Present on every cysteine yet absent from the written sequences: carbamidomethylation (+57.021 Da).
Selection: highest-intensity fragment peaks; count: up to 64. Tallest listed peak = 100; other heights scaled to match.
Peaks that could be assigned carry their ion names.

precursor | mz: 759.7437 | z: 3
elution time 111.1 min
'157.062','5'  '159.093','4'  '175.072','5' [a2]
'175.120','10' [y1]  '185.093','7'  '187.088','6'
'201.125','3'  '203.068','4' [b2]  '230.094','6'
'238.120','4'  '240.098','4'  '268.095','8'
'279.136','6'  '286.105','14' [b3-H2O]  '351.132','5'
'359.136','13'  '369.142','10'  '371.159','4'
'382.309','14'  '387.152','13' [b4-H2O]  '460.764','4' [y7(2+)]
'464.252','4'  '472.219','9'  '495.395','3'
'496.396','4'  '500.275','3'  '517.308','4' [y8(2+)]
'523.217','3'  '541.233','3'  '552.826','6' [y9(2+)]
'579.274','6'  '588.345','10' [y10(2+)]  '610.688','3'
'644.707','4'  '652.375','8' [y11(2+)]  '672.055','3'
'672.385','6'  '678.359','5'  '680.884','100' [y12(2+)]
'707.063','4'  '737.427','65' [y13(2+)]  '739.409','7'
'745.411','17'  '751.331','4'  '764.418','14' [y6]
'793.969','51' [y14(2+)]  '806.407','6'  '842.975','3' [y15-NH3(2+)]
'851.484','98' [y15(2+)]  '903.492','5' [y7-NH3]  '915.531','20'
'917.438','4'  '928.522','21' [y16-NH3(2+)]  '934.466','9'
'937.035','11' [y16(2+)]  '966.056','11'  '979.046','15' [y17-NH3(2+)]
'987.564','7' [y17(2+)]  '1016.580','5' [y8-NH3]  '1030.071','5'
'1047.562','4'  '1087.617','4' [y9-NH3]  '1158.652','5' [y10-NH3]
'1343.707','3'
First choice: DSTTK(carb)DLLGQAAIRPLTMFR
Estimated probability: 0.90
Not ruled out: none in contention
Mods: carbamylation on K5; Share of listed intensity explained: 66%; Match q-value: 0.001; Residues the ladder does not order: D1-S2, P15-F19

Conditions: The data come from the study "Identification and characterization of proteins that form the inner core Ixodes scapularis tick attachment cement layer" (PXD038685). The study covers Ixodes scapularis and Oryctolagus cuniculus. Recorded for this sample: extract: urea protein extract, trypsin digest. Proteolysis: trypsin. The instrument in this experiment was Q Exactive HF.